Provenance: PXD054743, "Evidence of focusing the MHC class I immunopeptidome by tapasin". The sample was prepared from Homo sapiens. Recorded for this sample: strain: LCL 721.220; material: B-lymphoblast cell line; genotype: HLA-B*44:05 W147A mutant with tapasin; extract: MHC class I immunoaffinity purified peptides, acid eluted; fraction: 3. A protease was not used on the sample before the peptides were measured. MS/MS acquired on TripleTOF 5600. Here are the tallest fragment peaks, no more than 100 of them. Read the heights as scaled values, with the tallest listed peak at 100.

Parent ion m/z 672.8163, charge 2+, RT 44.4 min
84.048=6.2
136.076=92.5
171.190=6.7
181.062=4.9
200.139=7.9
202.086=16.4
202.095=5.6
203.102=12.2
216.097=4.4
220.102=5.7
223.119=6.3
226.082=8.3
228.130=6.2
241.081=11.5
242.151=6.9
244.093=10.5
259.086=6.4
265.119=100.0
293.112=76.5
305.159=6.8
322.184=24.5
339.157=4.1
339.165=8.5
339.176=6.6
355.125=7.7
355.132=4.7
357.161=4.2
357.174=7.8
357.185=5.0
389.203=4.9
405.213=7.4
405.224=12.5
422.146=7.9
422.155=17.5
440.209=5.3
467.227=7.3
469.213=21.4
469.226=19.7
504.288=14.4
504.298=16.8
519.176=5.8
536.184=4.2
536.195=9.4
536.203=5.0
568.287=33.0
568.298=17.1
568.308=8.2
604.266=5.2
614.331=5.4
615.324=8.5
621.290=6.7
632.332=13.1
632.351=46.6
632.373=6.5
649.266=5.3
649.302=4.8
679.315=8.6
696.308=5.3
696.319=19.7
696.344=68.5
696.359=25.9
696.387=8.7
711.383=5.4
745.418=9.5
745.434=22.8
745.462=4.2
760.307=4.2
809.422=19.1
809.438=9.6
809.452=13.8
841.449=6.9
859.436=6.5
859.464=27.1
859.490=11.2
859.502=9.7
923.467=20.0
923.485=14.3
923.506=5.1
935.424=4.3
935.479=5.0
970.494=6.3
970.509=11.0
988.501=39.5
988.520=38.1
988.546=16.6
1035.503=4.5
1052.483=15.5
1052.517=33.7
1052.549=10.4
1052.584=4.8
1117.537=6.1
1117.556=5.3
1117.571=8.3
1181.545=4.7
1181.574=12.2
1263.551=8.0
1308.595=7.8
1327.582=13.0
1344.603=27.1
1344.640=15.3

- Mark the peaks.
  136.08 Y immonium | 265.12 a2 | 293.11 b2 | 305.16 y2-NH3 | 322.18 y2 | 339.17 internal ENL-H2O | 357.17 internal ENL | 405.22 y6^2 | 422.16 b3 | 469.23 y3 | 504.29 y4-CH4SO | 519.18 b4-NH3 | 536.20 b4 | 568.29 y4 | 621.29 a5 | 632.35 y5-CH4SO | 649.27 b5 | 679.32 y5-NH3 | 696.34 y5 | 745.43 y6-CH4SO | 760.31 b6-NH3 | 809.44 y6 | 923.49 y7 | 988.52 y8-CH4SO | 1035.50 y8-NH3 | 1052.52 y8 | 1117.56 y9-CH4SO | 1181.57 y9 | 1344.64 precursor

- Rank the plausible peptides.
  YEENLQVM[Oxidation]RF - confident

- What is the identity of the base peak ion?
  m/z 265.119, ion a2, the first 2 residues (YE), charge 1+, minus CO.

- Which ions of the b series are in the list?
  b2, b3, b4 and b5.

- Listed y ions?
  y2, y3, y4, y5, y6, y7, y8 and y9.

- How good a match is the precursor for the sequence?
  Calculated m/z 672.8163 implies an error of 0.0 ppm.